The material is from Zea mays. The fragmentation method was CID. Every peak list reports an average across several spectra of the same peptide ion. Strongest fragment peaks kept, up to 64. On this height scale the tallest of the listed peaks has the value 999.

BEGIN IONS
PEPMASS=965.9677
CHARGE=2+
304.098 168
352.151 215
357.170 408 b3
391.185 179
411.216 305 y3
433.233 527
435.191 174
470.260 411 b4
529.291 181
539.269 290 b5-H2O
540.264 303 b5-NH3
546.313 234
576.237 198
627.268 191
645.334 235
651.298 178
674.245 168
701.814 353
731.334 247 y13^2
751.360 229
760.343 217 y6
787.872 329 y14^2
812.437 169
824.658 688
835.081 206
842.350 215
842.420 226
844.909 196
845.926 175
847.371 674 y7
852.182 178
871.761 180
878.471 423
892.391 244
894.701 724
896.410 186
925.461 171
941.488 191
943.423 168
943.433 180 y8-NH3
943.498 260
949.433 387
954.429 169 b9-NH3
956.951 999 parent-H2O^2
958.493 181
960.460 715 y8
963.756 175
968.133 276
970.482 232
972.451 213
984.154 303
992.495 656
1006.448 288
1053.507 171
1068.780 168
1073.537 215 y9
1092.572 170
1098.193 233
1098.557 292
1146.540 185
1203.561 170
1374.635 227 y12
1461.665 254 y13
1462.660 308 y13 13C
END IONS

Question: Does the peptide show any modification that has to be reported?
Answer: No.

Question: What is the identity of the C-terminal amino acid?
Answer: Lysine, symbol K.

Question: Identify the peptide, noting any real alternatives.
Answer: QDLLSGDELLSDSFTYK
Probability correct: 99%

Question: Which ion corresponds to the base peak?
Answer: It is parent-H2O^2 at m/z 956.951: the whole peptide after loss of water.